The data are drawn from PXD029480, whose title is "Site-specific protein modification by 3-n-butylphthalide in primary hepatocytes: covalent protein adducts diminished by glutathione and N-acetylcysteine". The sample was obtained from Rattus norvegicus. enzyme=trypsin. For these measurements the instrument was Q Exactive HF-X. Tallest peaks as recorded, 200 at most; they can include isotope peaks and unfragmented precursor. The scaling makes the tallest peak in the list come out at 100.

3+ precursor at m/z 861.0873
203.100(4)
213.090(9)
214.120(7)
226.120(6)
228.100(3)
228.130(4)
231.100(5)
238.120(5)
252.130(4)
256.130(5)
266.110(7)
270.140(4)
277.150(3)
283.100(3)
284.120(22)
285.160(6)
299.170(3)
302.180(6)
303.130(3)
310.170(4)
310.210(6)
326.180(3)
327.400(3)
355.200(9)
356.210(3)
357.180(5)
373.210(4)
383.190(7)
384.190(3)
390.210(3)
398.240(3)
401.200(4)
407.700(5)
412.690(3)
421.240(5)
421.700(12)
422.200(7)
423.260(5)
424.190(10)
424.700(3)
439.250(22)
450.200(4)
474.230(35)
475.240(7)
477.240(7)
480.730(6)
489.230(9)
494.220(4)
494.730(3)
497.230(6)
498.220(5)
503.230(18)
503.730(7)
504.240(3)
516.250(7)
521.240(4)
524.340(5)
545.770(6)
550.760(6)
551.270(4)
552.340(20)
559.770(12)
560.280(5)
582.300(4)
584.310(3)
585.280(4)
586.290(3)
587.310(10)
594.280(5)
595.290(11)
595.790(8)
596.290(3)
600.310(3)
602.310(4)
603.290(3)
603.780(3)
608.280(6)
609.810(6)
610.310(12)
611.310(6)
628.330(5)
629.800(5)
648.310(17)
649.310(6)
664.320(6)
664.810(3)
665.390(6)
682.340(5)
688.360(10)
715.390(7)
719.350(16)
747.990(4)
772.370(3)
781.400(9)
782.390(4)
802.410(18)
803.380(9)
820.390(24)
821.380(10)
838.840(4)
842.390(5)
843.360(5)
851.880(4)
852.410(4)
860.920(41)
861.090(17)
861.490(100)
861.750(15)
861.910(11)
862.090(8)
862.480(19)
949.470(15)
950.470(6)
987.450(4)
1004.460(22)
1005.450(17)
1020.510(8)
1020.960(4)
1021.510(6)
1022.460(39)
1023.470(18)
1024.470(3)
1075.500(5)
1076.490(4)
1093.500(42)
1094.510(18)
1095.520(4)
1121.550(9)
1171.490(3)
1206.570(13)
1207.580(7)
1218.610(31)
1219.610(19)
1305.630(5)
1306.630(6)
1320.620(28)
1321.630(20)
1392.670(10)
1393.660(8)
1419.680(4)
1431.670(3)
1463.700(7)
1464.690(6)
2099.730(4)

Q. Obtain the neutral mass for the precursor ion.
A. 2580.240 Da, the result of (m/z minus 1.00728) times 3.

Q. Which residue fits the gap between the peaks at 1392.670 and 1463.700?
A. The gap equals 71.030 and corresponds to alanine (A), which has a residue mass of 71.037.

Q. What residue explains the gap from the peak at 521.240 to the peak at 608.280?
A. Measured gap 87.040 versus residue mass 87.032: a match to serine (S).

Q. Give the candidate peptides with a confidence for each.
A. ASPQHSPHYLASSPTAFNTLPSDR
Match confidence: firm

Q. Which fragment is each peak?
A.
mz,ion
474.23,y4
587.31,y5
688.36,y6
802.41,y7
949.47,y8
475.24,y8++
1020.51,y9
1121.55,y10
1218.61,y11
609.81,y11++
1305.63,y12
1392.67,y13
1463.70,y14
256.13,b3
521.24,b5
608.28,b6
842.39,b8
421.70,b8++
1005.45,b9
503.23,b9++
559.77,b10++
595.29,b11++
285.16,y5-H2O++
238.12,b3-H2O
412.69,b8-H2O++
987.45,b9-H2O
494.22,b9-H2O++
550.76,b10-H2O++
629.80,b12-H2O++
772.37,b15-H2O++
228.13,a3
861.09,precursor+++
582.30,internal-PHYLA
422.20,b8++ isotope
503.73,b9++ isotope
595.79,b11++ isotope
596.29,b11++ 2nd isotope
950.47,y8 isotope
1021.51,y9 isotope
1219.61,y11 isotope
1306.63,y12 isotope

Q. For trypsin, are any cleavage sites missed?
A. Count: 0.

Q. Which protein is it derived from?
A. Nuclear pore membrane glycoprotein 210 (Nup210, P11654), residues 1847 to 1870.

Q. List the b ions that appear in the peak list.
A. b3, b5, b6, b8, b9, b10 and b11.